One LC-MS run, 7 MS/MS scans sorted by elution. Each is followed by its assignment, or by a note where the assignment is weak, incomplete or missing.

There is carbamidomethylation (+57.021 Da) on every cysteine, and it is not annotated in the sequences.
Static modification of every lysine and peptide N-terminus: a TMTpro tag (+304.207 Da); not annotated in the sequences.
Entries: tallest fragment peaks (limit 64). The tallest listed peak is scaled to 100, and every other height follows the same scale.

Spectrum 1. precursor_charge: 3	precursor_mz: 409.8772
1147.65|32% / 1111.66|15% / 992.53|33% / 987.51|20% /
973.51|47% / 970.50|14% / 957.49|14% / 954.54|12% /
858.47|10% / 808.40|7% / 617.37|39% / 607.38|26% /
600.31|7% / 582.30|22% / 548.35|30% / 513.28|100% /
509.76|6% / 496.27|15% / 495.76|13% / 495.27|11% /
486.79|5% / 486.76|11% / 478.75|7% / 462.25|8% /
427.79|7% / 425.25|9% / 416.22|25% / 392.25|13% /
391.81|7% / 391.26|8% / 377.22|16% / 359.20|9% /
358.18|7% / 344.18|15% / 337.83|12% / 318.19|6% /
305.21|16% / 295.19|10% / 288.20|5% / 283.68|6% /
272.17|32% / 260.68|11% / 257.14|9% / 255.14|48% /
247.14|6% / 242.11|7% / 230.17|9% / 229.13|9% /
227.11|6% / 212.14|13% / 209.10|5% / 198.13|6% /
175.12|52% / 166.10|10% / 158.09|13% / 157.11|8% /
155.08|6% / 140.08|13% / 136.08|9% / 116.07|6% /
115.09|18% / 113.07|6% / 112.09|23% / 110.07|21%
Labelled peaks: 513.28 [y5]; 175.12 [y1]; 255.14 [y2-NH3]; 617.37 [b3-H3PO4]; 272.17 [y2]; 548.35 [b2]; 416.22 [y4]; 112.09 [imm R-NH3]; 582.30 [y6-H3PO4]; 305.21 [whole tag]; 377.22 [prec-H3PO4^3+]; 158.09 [y1-NH3]; 392.25 [b1]; 495.27 [y5-H2O]; 858.47 [b6-H3PO4]; 257.14 [y5^2+]; 359.20 [y3]; 157.11 [y1-H2O]; 358.18 [b3^2+]; 242.11 [internal PGS]; 155.08 [internal PG]
Leading candidate: SRS[+79.9663]PGSPR
Certainty: confident
Also possible: none in contention
Chemical formula: C41[13C]7H84N15[15N]2O18P | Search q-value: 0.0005 | Protein: Mitogen-activated protein kinase kinase kinase 6 (Map3k6, Q9WTR2) | Protein positions: 913-920

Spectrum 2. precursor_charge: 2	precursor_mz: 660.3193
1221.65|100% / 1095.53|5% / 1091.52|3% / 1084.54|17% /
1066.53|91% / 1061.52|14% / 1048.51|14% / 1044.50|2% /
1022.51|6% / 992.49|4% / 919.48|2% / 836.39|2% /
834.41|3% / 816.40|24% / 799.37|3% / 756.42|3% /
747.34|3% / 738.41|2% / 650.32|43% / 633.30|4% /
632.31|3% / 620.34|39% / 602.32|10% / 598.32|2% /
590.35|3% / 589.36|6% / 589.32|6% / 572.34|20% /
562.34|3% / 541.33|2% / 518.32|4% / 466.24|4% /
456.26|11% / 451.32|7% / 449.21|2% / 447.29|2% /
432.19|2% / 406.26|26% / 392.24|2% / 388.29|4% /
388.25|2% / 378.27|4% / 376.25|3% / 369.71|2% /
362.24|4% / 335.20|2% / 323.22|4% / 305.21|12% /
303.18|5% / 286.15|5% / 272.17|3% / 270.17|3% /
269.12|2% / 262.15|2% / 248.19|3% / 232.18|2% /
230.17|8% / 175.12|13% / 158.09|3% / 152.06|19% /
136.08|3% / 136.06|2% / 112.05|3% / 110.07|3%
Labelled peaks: 650.32 [y5]; 406.26 [b1]; 816.40 [y7-H3PO4]; 572.34 [b3-H3PO4]; 175.12 [y1]; 305.21 [whole tag]; 286.15 [y2-NH3]; 303.18 [y2]; 378.27 [a1]; 633.30 [y5-NH3]; 466.24 [y3]; 136.08 [imm Y]; 632.31 [y5-H2O]; 158.09 [y1-NH3]; 756.42 [b5-H3PO4]; 449.21 [y3-NH3]; 919.48 [b6-H3PO4]; 836.39 [b5-H2O]
Leading candidate: TPS[+79.9663]PSYQR
Certainty: confident
Also possible: none in contention
Chemical formula: C48[13C]7H88N13[15N]2O20P | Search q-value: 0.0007 | Protein: Zinc finger CCCH domain-containing protein 13 (Zc3h13, E9Q784) | Protein positions: 353-360

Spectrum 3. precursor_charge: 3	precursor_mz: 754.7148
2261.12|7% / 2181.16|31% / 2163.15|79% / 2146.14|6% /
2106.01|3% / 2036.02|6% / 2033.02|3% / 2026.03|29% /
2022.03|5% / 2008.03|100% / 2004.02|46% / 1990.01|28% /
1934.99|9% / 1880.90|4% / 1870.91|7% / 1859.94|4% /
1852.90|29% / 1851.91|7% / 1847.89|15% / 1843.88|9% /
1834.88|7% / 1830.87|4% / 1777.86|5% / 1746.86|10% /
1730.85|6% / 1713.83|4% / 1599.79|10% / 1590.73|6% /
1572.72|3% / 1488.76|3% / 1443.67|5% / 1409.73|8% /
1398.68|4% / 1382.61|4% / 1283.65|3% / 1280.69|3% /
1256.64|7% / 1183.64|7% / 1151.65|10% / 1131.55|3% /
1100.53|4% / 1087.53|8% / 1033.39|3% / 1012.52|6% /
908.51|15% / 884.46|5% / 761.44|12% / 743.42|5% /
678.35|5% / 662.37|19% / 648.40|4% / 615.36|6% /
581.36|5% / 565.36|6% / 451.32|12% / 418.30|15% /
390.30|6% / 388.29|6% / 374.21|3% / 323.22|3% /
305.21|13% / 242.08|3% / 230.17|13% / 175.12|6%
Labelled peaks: 418.30 [b1]; 908.51 [y5-H3PO4]; 305.21 [whole tag]; 451.32 [y1]; 1599.79 [b11-H3PO4]; 1746.86 [y12-H3PO4]; 1151.65 [y7-H3PO4]; 1409.73 [y9-H3PO4]; 1256.64 [b8]; 565.36 [y2]; 390.30 [a1]; 884.46 [b5]; 581.36 [b2]; 1713.83 [b12-H3PO4]; 648.40 [y3-H3PO4]; 1280.69 [y8-H3PO4]
Leading candidate: LYSSEESRPYT[+79.9663]NK
Certainty: confident
Also possible: none in contention
Chemical formula: C84[13C]14H155N20[15N]4O34P | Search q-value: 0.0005 | Protein: Cyclin-dependent kinase 13 (Cdk13, Q69ZA1) | Protein positions: 861-873

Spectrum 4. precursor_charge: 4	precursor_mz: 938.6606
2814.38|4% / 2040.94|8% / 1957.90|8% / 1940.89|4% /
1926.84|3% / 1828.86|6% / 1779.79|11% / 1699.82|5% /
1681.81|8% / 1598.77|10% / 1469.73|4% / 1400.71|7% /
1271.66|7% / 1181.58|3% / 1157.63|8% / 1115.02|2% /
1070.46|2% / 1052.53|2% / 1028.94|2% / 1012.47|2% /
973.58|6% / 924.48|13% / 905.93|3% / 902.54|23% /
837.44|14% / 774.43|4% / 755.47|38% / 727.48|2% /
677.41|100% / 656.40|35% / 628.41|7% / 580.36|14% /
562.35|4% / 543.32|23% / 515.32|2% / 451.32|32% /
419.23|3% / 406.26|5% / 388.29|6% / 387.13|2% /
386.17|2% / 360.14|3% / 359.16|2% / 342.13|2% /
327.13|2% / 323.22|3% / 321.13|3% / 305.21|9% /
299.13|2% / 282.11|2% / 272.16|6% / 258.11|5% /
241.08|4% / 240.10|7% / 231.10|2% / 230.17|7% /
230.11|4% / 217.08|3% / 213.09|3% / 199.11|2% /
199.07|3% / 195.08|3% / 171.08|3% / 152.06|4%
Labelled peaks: 677.41 [y3]; 755.47 [b4]; 656.40 [b3]; 451.32 [y1]; 543.32 [b2]; 902.54 [b5]; 580.36 [y2]; 837.44 [y4]; 924.48 [y5]; 1598.77 [y11]; 305.21 [whole tag]; 1157.63 [b8-H3PO4]; 1957.90 [y14]; 1400.71 [b10-H3PO4]; 628.41 [a3]; 240.10 [internal QE-H2O]; 1271.66 [b9-H3PO4]; 272.16 [b2^2+]; 973.58 [b6]; 406.26 [b1]; 258.11 [internal QE]; 230.11 [internal TQ]; 562.35 [y2-H2O]; 360.14 [internal ETE]; 213.09 [internal ET-H2O]; 419.23 [y4^2+]; 1181.58 [y7]; 1926.84 [b14-H3PO4]; 231.10 [internal ET]; 386.17 [internal QEQ]; 387.13 [internal CPE]; 1052.53 [y6]; 727.48 [a4]; 359.16 [internal TQE]; 342.13 [internal ETE-H2O]; 515.32 [a2]
Leading candidate: THIVFAS[+79.9663]DNES[+79.9663]ETEETSTQEQSCPEK
Certainty: likely
Also possible: THIVFAS[+79.9663]DNESET[+79.9663]EETSTQEQSCPEK - unlikely
Localization is not certain.
Protein: Nucleolar protein 8 (Nol8, Q3UHX0) | Protein positions: 777-802

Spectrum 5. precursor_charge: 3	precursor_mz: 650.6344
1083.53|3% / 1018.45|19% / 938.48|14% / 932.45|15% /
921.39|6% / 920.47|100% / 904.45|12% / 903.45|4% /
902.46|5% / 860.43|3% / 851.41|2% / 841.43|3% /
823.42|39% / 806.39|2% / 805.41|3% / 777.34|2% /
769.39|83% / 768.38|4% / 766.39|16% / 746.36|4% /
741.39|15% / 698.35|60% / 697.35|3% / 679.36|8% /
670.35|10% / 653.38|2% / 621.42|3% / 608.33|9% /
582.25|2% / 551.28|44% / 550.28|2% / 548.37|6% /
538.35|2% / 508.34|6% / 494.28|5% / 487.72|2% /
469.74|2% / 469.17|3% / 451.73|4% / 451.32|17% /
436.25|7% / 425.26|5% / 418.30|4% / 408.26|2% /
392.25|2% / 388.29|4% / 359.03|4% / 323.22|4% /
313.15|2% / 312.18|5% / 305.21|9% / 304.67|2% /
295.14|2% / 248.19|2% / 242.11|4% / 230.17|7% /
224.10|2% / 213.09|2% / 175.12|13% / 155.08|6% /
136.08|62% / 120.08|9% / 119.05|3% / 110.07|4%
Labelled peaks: 920.47 [y9-H3PO4]; 769.39 [b4]; 136.08 [imm Y]; 698.35 [b3]; 551.28 [b2]; 823.42 [y8-H3PO4]; 1018.45 [y9]; 766.39 [y7-H3PO4]; 932.45 [b5]; 741.39 [a4]; 175.12 [y1]; 904.45 [a5]; 670.35 [a3]; 120.08 [imm F]; 305.21 [whole tag]; 608.33 [y5-H3PO4]; 679.36 [y6-H3PO4]; 436.25 [b1]; 155.08 [internal PG]; 921.39 [y8]; 494.28 [y4-H3PO4]; 425.26 [y3]; 312.18 [y2]; 110.07 [imm H]; 242.11 [internal PGS]; 1083.53 [y10-H3PO4]; 224.10 [internal PGS-H2O]; 408.26 [a1]; 304.67 [y5-H3PO4^2+]; 582.25 [y10-H2O^2+]; 313.15 [internal PGSA]; 777.34 [y6]
Leading candidate: MDFAYPGSANS[+79.9663]LHR
Certainty: confident
Also possible: none in contention
Chemical formula: C76[13C]7H126N21[15N]2O27PS | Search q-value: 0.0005 | Protein: Integrin beta-4 (Itgb4, A2A863) | Protein positions: 1444-1457

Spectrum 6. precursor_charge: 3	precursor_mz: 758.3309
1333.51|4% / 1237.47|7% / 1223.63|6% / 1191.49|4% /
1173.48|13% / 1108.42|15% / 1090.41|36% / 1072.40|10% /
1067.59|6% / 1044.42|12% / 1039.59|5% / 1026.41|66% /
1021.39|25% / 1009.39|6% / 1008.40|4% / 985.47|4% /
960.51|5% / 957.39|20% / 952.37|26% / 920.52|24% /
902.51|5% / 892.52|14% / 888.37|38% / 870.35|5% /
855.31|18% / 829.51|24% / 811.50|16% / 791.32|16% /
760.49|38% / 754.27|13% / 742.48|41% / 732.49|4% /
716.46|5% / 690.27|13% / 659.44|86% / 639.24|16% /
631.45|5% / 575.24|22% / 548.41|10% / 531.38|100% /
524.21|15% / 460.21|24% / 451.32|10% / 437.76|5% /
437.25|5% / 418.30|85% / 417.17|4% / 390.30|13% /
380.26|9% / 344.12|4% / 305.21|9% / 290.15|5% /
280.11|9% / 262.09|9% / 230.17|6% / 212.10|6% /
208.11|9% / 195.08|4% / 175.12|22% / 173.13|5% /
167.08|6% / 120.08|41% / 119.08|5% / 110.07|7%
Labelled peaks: 531.38 [b2]; 659.44 [b3]; 418.30 [b1]; 120.08 [imm F]; 742.48 [b4-H2O]; 888.37 [y8-CH4SO]; 760.49 [b4]; 952.37 [y8]; 1021.39 [y9-H3PO4]; 920.52 [b5]; 460.21 [y4-CH4SO]; 575.24 [y5-CH4SO]; 175.12 [y1]; 855.31 [y7]; 639.24 [y5]; 791.32 [y7-CH4SO]; 524.21 [y4]; 1108.42 [y10-H3PO4]; 892.52 [a5]; 754.27 [y6]; 690.27 [y6-CH4SO]; 390.30 [a1]; 305.21 [whole tag]; 262.09 [internal TC]; 1067.59 [b6]; 1223.63 [b8-H3PO4]; 631.45 [a3]; 1039.59 [a6]; 902.51 [b5-H2O]; 290.15 [y2]; 732.49 [a4]
Leading candidate: LLQTCFSS[+79.9663]PTDDSM[+15.9949]DR
Certainty: probable
Also possible: none in contention
Chemical formula: C84[13C]7H147N22[15N]2O37PS2 | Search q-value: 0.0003 | Protein: Hsp70-binding protein 1 (Hspbp1, Q99P31) | Protein positions: 342-357

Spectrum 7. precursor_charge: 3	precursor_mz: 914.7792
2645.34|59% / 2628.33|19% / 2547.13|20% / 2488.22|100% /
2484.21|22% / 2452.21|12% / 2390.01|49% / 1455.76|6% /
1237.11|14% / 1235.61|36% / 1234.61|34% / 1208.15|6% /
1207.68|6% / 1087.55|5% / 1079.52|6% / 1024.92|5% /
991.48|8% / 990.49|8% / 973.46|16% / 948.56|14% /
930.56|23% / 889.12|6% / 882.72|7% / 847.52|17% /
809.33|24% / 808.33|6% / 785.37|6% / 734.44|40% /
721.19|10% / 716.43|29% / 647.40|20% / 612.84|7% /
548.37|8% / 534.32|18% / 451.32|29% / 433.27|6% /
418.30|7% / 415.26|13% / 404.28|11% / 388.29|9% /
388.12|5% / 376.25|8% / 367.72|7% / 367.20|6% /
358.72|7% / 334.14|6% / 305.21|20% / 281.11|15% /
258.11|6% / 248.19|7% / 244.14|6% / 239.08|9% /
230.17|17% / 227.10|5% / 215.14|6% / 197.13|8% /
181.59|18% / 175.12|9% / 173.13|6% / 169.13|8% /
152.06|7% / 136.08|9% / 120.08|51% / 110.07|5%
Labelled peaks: 120.08 [imm F]; 734.44 [b5]; 1235.61 [b22-H3PO4^2+]; 1234.61 [y12-H3PO4]; 716.43 [b5-H2O]; 930.56 [b7-H2O]; 647.40 [b4]; 305.21 [whole tag]; 534.32 [b3]; 847.52 [b6]; 948.56 [b7]; 415.26 [b2-H2O]; 175.12 [y1]; 991.48 [y10-H3PO4 isotope]; 376.25 [b1]; 990.49 [y10-H3PO4]; 334.14 [internal FAD]; 244.14 [y2-H3PO4]; 433.27 [b2]
Leading candidate: AGTLSITEFADMLSGNAGGFRS[+79.9663]R
Certainty: probable
Also possible: AGTLSITEFADMLS[+79.9663]GNAGGFRSR - unlikely
Localization is not certain.
Chemical formula: C108[13C]7H186N31[15N]2O40PS | Protein: Plectin (Plec, Q9QXS1) | Protein positions: 4368-4390

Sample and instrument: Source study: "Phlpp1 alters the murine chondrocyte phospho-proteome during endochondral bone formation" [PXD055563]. The sample derives from Mus musculus. The sample: material: chondrocytes; extract: phosphopeptide enriched (Fe-NTA); fraction: 12. The digesting enzyme was trypsin. Analysis was carried out on Orbitrap Fusion Lumos.